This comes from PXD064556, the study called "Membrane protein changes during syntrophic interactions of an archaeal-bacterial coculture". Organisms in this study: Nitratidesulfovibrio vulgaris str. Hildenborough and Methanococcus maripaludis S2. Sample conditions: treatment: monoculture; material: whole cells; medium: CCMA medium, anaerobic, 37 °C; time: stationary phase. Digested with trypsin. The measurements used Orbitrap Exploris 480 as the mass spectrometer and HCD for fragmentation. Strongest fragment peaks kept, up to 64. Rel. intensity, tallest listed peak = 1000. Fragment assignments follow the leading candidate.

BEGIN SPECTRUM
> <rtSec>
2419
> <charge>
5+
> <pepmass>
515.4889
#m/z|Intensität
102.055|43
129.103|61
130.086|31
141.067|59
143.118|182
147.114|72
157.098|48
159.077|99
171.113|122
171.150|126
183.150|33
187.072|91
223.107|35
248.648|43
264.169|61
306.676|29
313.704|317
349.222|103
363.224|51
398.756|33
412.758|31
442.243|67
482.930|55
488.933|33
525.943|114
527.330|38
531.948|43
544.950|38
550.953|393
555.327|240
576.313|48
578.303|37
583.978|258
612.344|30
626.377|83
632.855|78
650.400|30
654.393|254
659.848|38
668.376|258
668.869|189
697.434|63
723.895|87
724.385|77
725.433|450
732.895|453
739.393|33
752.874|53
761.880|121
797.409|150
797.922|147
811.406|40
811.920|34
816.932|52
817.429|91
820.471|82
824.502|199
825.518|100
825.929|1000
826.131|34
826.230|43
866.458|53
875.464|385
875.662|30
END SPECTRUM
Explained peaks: y1 +K at 147.11, y5 at 650.40, y9²⁺ at 576.31, y10²⁺ +L at 632.86, y11²⁺ +A at 668.38, y12²⁺ +E at 732.90, y12³⁺ at 488.93, y13³⁺ +E at 531.95, y14²⁺ +G at 825.93, y14³⁺ at 550.95, y15²⁺ +V at 875.46, y15³⁺ at 583.98, b2 +GL at 171.11, b4 +RD at 442.24, b5 +L at 555.33, b6 +V at 654.39, b7 +A at 725.43, b7²⁺ at 363.22, b8 +V at 824.50, b8²⁺ at 412.76, y1-H2O at 129.10, y1-NH3 at 130.09, y12-H2O²⁺ at 723.90, y12-NH3²⁺ at 724.39, y15-H2O²⁺ at 866.46, a2 at 143.12, a5 at 527.33, a7 at 697.43, internal VG at 157.10, internal GE-CO at 159.08, internal GE at 187.07, Imm-E at 102.06
Interpretation: GLRDLVAVVGEEALTERDRSFLK (99%)
Formula: C112H189N33O36; Calculated monoisotopic mass: 2572.3973 Da; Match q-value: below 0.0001; Protein: A-type ATP synthase subunit B (atpB, Q6LYE6); Observed mass: 2572.408 Da; Order taken from the database: G1-L2, R3-D4, T15-D18, R19-L22